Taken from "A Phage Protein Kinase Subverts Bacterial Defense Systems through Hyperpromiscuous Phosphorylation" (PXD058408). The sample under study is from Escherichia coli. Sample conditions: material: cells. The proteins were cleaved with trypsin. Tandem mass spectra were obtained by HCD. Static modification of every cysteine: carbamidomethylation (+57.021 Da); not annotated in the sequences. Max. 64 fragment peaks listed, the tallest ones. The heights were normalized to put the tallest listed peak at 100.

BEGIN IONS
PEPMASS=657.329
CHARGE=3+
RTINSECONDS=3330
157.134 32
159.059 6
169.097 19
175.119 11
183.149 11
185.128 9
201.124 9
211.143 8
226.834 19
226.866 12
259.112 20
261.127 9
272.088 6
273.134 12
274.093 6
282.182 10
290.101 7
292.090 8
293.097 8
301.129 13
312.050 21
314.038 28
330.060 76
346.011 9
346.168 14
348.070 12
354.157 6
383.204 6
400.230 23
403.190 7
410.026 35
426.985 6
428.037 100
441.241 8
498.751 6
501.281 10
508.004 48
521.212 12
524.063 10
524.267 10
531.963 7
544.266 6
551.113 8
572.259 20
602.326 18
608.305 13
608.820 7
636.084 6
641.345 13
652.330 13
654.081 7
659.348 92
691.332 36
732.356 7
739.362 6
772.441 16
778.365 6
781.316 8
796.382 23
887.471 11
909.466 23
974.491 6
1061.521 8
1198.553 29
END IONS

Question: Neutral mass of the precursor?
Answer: Applying (m/z − 1.00728) × 3 yields 1968.965 Da.

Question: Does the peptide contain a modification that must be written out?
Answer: No, none to report.

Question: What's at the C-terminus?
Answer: Arginine, symbol R.

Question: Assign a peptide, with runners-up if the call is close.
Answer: AMLHAQSGISSDIGTTPGAR
P(correct): 99%

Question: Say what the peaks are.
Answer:
659.348: y7
1198.553: b12
400.230: y4
909.466: b9
796.382: b8
602.326: y6
772.441: y8
641.345: y7-H2O
652.330: b6
175.119: y1
887.471: y9
501.281: y5
524.267: b5
1061.521: y11
290.101: int SSD
272.088: int SSD-H2O
778.365: b8-H2O
383.204: y4-NH3
974.491: y10
498.751: b10++
739.362: b7